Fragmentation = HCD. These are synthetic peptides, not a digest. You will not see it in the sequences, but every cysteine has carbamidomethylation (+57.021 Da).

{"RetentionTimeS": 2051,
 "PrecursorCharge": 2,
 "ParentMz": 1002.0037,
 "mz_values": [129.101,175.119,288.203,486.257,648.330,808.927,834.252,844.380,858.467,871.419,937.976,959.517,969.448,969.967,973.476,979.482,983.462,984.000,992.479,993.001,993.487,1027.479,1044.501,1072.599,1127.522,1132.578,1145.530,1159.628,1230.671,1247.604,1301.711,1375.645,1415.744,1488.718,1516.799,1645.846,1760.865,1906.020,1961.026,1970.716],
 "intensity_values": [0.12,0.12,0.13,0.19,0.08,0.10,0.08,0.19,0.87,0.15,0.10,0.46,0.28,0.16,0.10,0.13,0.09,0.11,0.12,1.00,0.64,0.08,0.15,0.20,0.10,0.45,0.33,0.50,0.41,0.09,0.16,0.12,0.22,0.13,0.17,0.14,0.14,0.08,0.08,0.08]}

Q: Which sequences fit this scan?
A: KNDETNAASLTPLGSSELR (confidence 0.99)

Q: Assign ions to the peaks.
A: y1 at 175.119; y2 at 288.203; y6 at 648.330; y8 at 858.467; y9 at 959.517; y10 at 1072.599; y11 at 1159.628; y12 at 1230.671; y13 at 1301.711; y14 at 1415.744; y15 at 1516.799; y16 at 1645.846; y17 at 1760.865; b8 at 844.380; b10 at 1044.501; b10-NH3 at 1027.479; b11-H2O at 1127.522; p-H2O^2 at 993.001; p-NH3^2 at 993.487

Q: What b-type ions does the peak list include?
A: b8 and b10.

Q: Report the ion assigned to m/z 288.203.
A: The peak at m/z 288.203 is the ion y2, which here means the last 2 residues (LR), charge 1+.

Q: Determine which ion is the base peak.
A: Ion: p-H2O^2. m/z: 993.001. Corresponds to the whole peptide after loss of water.